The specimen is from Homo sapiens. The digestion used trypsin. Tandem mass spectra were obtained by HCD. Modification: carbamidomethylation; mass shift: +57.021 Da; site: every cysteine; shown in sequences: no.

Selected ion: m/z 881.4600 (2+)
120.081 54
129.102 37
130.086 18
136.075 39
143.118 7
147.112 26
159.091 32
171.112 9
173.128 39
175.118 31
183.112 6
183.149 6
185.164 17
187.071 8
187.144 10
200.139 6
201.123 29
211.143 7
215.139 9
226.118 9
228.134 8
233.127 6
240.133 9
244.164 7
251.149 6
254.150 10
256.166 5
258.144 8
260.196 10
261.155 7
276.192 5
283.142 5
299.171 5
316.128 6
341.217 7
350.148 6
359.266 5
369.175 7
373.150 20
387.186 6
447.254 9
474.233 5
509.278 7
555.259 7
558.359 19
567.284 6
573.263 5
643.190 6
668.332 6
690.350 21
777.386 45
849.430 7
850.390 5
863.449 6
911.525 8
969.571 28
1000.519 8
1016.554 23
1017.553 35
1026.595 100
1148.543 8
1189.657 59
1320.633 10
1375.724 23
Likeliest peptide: SIGQ[Deamidated]WYGPNTVAQVLK, firm, 99%
Chemical formula: C81H124N20O24; Monoisotopic mass: 1760.9097 Da; Error: -2.4 ppm; Share of listed intensity explained: 59%; Bonds covered: 10 of 15; Measured neutral mass: 1760.905 Da; Order not shown by the fragments: S1-I2, P8-V11, A12-Q13
Annotated peaks: 129.102 (y1-H2O) | 130.086 (y1-NH3) | 136.075 (immonium Y) | 143.118 (IG-CO internal) | 147.112 (y1) | 159.091 (immonium W) | 171.112 (IG internal) | 173.128 (a2) | 183.112 (b2-H2O) | 187.071 (GQ[Deamidated] internal) | 200.139 (QV-CO internal) | 201.123 (b2) | 228.134 (QV internal) | 240.133 (b3-H2O) | 258.144 (b3) | 260.196 (y2) | 299.171 (VAQ internal) | 316.128 (Q[Deamidated]W internal) | 341.217 (QVL internal) | 350.148 (WY internal) | 359.266 (y3) | 369.175 (b4-H2O) | 373.150 (GQ[Deamidated]W internal) | 387.186 (b4) | 555.259 (b5-H2O) | 558.359 (y5) | 573.263 (b5) | 969.571 (y9) | 1026.595 (y10) | 1189.657 (y11) | 1375.724 (y12)